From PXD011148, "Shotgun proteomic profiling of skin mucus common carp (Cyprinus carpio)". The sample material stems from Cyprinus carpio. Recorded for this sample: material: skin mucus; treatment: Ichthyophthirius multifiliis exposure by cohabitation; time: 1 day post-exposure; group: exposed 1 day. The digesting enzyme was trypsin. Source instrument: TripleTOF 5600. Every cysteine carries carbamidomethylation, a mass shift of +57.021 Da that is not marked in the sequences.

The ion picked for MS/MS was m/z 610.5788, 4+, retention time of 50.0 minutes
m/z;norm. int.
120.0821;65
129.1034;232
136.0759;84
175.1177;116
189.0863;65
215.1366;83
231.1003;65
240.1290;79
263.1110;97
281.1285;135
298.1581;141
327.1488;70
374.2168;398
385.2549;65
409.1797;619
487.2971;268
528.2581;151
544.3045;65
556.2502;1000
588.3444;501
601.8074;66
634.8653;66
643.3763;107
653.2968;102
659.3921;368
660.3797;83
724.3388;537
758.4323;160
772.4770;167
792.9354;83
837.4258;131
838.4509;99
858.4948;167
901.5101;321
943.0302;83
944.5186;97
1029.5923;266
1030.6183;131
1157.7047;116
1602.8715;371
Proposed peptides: {"(ac)-THQFPALSTEQKKELATIAQR": "99%"}
Calculated monoisotopic mass: 2438.2918 Da | Explained intensity: 83% | Bonds covered: 17 of 20 | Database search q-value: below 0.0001 | Order not shown by the fragments: T1-H2, T9-E10, A19-Q20
Peak identities:
b4 556.2502
b3 409.1797
b6 724.3388
y5 588.3444
y3 374.2168
y14 1602.8715
y6 659.3921
y8 901.5101
y4 487.2971
y9 1029.5923
y7 772.4770
y15²⁺ 858.4948
y13²⁺ 758.4323
a4 528.2581
b2 281.1285
b7 837.4258
y1 175.1177
y10 1157.7047
y11²⁺ 643.3763
b5 653.2968
b2-H2O 263.1110
internal-TI 215.1366
y14-H2O²⁺ 792.9354
y11-NH3²⁺ 634.8653
internal-QKK 385.2549
immonium F 120.0821
internal-ST 189.0863